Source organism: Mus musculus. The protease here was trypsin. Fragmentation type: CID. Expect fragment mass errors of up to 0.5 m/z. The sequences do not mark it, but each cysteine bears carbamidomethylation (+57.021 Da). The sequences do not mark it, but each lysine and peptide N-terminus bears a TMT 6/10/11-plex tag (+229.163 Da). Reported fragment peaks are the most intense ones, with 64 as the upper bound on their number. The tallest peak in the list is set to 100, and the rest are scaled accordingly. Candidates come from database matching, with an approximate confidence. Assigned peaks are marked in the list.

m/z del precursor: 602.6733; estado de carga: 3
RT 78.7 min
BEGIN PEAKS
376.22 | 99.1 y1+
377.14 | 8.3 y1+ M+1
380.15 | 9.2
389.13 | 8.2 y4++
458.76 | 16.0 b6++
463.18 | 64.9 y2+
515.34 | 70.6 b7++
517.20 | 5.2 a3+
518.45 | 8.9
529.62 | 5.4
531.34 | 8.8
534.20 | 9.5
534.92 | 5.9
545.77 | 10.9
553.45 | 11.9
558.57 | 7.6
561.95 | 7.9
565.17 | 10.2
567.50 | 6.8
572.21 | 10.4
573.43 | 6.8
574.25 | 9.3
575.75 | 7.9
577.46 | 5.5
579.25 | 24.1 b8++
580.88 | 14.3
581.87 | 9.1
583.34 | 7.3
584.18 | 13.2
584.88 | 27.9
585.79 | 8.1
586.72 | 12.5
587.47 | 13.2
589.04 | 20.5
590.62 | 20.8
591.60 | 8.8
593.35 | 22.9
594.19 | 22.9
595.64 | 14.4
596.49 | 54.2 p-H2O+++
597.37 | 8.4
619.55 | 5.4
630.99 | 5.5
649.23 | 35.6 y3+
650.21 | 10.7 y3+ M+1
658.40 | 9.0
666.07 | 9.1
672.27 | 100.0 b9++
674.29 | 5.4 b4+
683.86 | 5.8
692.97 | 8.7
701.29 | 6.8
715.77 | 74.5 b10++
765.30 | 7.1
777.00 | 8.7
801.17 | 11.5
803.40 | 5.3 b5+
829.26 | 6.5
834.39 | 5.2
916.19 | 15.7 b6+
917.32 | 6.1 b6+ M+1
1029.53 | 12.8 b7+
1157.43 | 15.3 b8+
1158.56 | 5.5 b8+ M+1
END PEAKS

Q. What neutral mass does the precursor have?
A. (m/z − 1.00728) × 3 = 1804.998 Da.

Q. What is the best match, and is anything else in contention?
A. VTDEELLQWSK (0.99)

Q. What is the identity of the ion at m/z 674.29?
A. Ion: b4+. m/z: 674.29. Corresponds to the first 4 residues (VTDE), charge 1+.

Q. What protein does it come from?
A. Coiled-coil domain-containing protein 85A (Ccdc85a, Q5SP85), residues 34 to 44.

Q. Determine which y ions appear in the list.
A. y1, y2, y3 and y4.